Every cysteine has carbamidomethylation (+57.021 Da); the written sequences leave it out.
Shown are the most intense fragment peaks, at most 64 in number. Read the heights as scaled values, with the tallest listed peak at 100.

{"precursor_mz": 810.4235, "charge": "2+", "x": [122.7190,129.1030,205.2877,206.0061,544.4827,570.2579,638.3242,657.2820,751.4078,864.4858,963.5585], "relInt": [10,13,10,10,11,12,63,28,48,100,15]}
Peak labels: 638.32 -> y6, 751.41 -> y7 +I, 864.49 -> y8 +I, 963.56 -> y9 +V, 657.28 -> b7
Best match: [Gln->pyro-Glu]-QISSGNSVIIGTAYAR
Confidence: good, 90%
PTMs: cyclisation to pyroglutamate on the N-terminus
Molecular formula: C70H114N20O24
Error: +0.6 ppm
Explained intensity: 79%
Cleavages seen: 4 of 15
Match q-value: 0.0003
Protein's organism: Flavobacterium johnsoniae
Precursor neutral mass: 1618.832 Da
Stretches of unproven order: Q1-S7, G11-R16

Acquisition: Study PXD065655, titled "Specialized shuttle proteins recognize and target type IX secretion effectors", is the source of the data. The origin of the sample is Flavobacterium johnsoniae. Conditions of this sample: strain: CJ1827 (streptomycin-resistant derivative of ATCC 17061); material: cell lysate; medium: Casitone Yeast Extract (CYE); extract: anti-GFP co-immunoprecipitation after DSSO cross-linking. Proteins were digested with trypsin. Acquisition instrument: Q Exactive Plus. Fragments with a clear isotope pattern were recalculated as singly charged ions.